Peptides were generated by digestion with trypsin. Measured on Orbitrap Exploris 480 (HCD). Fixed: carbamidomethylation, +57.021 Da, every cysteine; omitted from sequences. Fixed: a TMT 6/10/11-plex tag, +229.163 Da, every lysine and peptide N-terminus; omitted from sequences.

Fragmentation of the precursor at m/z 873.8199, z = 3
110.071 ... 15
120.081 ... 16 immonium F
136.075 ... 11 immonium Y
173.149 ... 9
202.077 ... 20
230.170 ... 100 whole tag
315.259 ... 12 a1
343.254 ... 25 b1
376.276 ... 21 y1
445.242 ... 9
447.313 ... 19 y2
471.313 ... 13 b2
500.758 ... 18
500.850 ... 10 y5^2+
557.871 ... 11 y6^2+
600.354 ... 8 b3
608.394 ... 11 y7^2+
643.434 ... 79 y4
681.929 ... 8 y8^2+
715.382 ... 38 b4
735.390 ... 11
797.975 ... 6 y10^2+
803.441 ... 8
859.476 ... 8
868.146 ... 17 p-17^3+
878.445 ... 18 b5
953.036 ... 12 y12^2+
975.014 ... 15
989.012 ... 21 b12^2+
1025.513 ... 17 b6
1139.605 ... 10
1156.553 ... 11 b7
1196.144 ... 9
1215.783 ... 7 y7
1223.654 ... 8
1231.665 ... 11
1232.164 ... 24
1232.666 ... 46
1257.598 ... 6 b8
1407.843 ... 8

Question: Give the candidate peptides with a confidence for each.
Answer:
1. LQEDYFMTFTNKPVAK [0.99]